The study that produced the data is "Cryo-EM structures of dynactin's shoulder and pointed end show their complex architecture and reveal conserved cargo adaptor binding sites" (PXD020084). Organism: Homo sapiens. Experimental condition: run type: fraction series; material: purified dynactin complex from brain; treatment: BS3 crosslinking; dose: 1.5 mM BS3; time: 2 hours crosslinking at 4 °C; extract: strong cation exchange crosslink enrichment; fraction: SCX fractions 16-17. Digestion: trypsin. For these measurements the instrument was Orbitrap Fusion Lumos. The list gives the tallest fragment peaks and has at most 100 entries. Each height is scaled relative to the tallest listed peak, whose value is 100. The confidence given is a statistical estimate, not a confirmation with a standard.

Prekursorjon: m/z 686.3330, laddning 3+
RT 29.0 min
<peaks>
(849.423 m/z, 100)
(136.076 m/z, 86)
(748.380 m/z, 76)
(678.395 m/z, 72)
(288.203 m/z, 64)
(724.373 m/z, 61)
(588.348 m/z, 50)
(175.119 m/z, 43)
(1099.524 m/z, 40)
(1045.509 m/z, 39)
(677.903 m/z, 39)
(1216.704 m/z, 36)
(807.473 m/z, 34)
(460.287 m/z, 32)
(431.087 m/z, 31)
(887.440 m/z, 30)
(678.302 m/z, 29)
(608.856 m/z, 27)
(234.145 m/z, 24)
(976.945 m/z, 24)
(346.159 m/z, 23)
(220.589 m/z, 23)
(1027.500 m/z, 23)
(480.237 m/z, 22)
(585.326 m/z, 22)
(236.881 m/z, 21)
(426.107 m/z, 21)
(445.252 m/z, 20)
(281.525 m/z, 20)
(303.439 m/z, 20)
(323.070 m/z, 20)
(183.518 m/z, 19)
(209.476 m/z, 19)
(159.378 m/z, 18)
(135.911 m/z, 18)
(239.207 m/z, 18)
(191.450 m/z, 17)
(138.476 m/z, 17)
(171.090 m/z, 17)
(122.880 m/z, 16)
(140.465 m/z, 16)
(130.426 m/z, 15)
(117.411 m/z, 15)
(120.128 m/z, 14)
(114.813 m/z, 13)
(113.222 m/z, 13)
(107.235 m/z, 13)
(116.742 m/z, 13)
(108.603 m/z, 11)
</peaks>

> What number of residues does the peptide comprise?
17 residues long.

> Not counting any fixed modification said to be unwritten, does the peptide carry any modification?
Yes, as follows: carbamidomethylation on C12.

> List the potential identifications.
NLRPQDYASYTC(cam)QVSVR (very high)

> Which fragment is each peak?
- Imm-Y, 136.076
- y1, 175.119
- y4, 460.287
- y5, 588.348
- b6, 724.373
- y6, 748.380
- y7, 849.423
- b7, 887.440
- b9-H2O, 1027.500
- b9, 1045.509
- y9, 1099.524

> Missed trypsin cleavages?
It has none.

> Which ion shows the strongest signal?
m/z: 849.423 | Ion: y7 | Description: the last 7 residues (TCQVSVR), charge 1+

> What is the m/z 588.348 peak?
Ion y5 is the peak at m/z 588.348: the last 5 residues (QVSVR), charge 1+.